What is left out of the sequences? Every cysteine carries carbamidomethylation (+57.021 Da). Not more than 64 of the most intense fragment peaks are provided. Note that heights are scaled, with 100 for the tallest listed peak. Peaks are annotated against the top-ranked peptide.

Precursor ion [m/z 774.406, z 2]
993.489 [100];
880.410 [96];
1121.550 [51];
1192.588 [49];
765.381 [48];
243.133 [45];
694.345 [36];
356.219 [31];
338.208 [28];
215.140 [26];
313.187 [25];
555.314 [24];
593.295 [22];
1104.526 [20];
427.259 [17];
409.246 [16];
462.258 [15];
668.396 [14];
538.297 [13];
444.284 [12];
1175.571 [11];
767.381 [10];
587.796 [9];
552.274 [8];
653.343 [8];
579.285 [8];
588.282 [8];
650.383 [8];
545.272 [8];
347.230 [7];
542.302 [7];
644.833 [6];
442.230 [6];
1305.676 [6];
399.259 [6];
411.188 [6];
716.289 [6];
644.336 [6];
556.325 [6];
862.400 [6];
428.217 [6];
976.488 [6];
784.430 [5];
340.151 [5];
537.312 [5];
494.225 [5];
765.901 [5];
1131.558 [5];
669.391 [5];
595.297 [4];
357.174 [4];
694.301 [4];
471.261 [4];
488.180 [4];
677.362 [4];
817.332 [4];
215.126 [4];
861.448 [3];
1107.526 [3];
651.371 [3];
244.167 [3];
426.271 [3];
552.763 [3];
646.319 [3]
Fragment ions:
- a_2, 215.140
- b_2, 243.133
- internal LAQ, 313.187
- b_3-H2O, 338.208
- y_3, 347.230
- b_3, 356.219
- internal QLD, 357.174
- a_4, 399.259
- b_4-H2O, 409.246
- internal LLAQ, 426.271
- b_4, 427.259
- internal AQLD, 428.217
- y_4, 462.258
- b_5-H2O, 537.312
- y_10-H2O 2+, 552.274
- y_10-NH3 2+, 552.763
- b_5, 555.314
- y_11-H2O 2+, 587.796
- y_11-NH3 2+, 588.282
- y_5, 593.295
- y_12-H2O 2+, 644.336
- y_12-NH3 2+, 644.833
- b_6-H2O, 650.383
- b_6-NH3, 651.371
- y_12 2+, 653.343
- b_6, 668.396
- y_6, 694.345
- y_7, 765.381
- parent-NH3 2+, 765.901
- y_8-H2O, 862.400
- y_8, 880.410
- y_9, 993.489
- y_10-NH3, 1104.526
- y_10, 1121.550
- y_11-NH3, 1175.571
- y_11, 1192.588
- y_12, 1305.676
Top candidate: ELLAQLDATMDSIK
Certainty: 99%
Also possible: n/a
Modifications: none
Chemical formula: C66H114N16O24S
Theoretical neutral mass: 1546.7913 Da
Intensity explained: 84%
Bonds covered: 10 of 13

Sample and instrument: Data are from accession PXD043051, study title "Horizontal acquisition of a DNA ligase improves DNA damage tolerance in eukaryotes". Biological source: Adineta vaga. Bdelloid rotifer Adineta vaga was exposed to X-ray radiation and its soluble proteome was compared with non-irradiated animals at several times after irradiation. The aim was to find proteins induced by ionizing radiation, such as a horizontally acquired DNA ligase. Experimental condition: material: whole animal soluble protein extract. Proteolytic enzyme: trypsin. The measurements were made on timsTOF Pro.